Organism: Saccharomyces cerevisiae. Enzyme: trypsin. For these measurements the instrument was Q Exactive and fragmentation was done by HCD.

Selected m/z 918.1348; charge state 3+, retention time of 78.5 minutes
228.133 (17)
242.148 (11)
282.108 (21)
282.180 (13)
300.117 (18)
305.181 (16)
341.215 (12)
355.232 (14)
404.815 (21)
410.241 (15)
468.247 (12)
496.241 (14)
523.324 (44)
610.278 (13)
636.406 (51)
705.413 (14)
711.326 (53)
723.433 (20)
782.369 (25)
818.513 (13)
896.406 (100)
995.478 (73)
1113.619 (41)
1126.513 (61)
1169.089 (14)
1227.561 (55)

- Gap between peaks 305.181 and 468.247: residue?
  Gap of 163.066 observed, consistent with residue mass 163.063 for tyrosine (Y).

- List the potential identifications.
  PAIQLLSLYNPSDLTMVNAGGEYASK
Estimated probability: 99%
Alternative assignments: none

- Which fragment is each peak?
  305.181: y3, 468.247: y4, 711.326: y7, 782.369: y8, 896.406: y9, 995.478: y10, 1126.513: y11, 1227.561: y12, 282.180: b3, 410.241: b4, 523.324: b5, 636.406: b6, 723.433: b7, 1113.619: b10, 818.513: b8-18, 242.148: int(IQ), 282.108: int(PSD-18), 300.117: int(PSD), 355.232: int(IQL)

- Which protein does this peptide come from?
  Cell division control protein 1 (CDC1, P40986), residues 351 to 376.

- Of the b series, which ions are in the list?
  b3, b4, b5, b6, b7 and b10.

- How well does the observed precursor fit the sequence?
  The computed m/z is 918.1336; the error is therefore +1.3 ppm.